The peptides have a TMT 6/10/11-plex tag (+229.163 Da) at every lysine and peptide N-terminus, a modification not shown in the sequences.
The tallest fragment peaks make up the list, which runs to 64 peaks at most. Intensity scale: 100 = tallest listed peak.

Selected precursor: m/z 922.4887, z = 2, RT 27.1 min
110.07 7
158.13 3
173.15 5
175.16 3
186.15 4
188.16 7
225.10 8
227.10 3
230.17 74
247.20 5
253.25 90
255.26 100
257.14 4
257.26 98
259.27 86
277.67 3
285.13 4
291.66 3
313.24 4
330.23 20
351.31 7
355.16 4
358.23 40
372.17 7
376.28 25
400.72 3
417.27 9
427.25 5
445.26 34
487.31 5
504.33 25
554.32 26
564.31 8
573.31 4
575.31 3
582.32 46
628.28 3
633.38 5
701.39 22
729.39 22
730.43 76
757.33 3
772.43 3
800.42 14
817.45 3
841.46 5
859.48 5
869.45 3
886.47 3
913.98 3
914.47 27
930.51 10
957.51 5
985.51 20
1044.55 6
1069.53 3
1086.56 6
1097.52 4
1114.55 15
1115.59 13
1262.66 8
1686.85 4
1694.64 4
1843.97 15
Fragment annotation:
110.07  immonium H
225.10  int SH
227.10  int EP
230.17  intact tag
257.14  int HF-CO
285.13  int HF
330.23  a1
355.16  int PEQ
358.23  b1
372.17  int SHF
376.28  y1
417.27  a2
427.25  b2-H2O
445.26  b2
487.31  y2-NH3
504.33  y2
554.32  a3
564.31  b3-H2O
582.32  b3
633.38  y3
701.39  a4
729.39  b4
730.43  y4
772.43  a5
800.42  b5
841.46  y5-H2O
859.48  y5
886.47  a6
913.98  p-NH3++
914.47  b6
930.51  y6
957.51  a7
985.51  b7
1044.55  y7
1086.56  a8
1097.52  b8-NH3
1114.55  b8
1115.59  y8
1262.66  y9
1843.97  p
Suggested sequence: QSHFANAEPEQK [0.99]
Theoretical neutral mass: 1842.9630 Da; Backbone bonds with an ion: 11 of 11; Taxon: Pisum sativum; Observed mass: 1842.963 Da; Order taken from the database: none

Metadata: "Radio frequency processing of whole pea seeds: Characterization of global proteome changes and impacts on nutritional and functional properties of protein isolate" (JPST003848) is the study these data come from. Derived from Lathyrus oleraceus subsp. oleraceus. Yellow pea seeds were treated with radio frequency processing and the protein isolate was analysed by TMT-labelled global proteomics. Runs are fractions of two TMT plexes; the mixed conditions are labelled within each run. Sample details: material: seed protein isolate. Protein digestion was performed with trypsin. The spectra were recorded on Q Exactive.